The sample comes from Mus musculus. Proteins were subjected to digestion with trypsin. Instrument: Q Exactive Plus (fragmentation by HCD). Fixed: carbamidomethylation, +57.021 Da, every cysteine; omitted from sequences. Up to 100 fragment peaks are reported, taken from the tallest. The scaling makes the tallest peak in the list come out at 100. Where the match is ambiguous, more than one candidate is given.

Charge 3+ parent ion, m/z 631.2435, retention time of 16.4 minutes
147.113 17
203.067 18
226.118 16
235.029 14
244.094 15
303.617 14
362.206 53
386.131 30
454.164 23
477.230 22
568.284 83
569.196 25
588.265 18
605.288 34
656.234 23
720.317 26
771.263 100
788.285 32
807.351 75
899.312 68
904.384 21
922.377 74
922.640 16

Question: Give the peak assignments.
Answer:
147.113 y1 +K
362.206 y3 +TN
477.230 y4 +D
605.288 y5 +Q
720.317 y6 +D
807.351 y7 +S
922.377 y8 +D
203.067 b2 +DS
454.164 b5 +GHG
569.196 b6 +D
656.234 b7 +S
771.263 b8 +D
386.131 b8^2
899.312 b9 +Q
588.265 y5-NH3
244.094 int DQ

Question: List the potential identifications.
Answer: DSGHGDSDQADSDQDTNK (almost certain, 99%)

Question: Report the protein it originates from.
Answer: Protocadherin 17 (Pcdh17, Q5HZI5), residues 887 to 904.

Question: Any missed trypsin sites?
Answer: It has none.

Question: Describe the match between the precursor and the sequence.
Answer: The expected m/z is 631.2439, making the error -0.7 ppm.

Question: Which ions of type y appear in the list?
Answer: y1, y3, y4, y5, y6, y7 and y8.